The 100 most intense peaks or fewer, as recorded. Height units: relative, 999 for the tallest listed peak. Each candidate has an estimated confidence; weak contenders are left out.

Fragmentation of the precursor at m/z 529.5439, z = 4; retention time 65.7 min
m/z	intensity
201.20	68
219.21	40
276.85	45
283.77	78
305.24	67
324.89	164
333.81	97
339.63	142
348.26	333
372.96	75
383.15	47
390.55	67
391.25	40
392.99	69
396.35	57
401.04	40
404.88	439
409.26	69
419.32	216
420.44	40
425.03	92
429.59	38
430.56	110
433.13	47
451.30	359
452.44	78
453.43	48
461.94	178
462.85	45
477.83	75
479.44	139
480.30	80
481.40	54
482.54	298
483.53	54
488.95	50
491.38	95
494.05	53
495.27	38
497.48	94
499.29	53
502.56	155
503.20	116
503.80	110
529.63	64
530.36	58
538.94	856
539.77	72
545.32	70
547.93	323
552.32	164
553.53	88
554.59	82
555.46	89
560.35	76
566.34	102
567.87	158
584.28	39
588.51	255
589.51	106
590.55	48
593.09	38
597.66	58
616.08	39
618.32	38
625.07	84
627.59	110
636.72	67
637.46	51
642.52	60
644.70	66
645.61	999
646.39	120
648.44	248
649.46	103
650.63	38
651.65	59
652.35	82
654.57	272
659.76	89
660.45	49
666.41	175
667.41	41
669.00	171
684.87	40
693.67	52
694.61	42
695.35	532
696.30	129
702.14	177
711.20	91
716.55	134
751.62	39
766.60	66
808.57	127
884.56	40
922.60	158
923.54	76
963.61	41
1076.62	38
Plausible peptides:
#1 (+304.21)-NM(+15.99)ELNVLDSLNTK(+304.21) (99%)
Mass error: -1.8 ppm
Bond coverage: 11 of 12
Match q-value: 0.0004
From protein: AP-3 complex subunit delta-1 (Ap3d1, F7F0K5)
Observed mass: 2114.146 Da
Labelled peaks:
m/z 333.81: y3++
m/z 348.26: b3++
m/z 391.25: a1
m/z 404.88: b4++
m/z 419.32: b1
m/z 420.44: b1 isotope
m/z 451.30: y1
m/z 452.44: y1 isotope
m/z 491.38: y6++
m/z 538.94: y7-H2O++
m/z 547.93: y7++
m/z 552.32: y2
m/z 566.34: b2
m/z 567.87: b7++
m/z 588.51: y8-H2O++
m/z 645.61: y9-H2O++
m/z 648.44: y3-H2O
m/z 649.46: y3-H2O isotope
m/z 654.57: y9++
m/z 666.41: y3
m/z 669.00: b9++
m/z 695.35: b3
m/z 696.30: b3 isotope
m/z 711.20: y10++
m/z 716.55: b10-H2O++
m/z 808.57: b4
m/z 922.60: b5
m/z 923.54: b5 isotope

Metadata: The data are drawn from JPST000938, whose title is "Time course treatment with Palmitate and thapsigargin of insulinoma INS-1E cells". The biological source of the sample is Rattus rattus. The proteins underwent trypsin digestion. MS/MS on LTQ Orbitrap Velos, fragmentation by CID. MS2 resolution: low (0.5 m/z tolerance).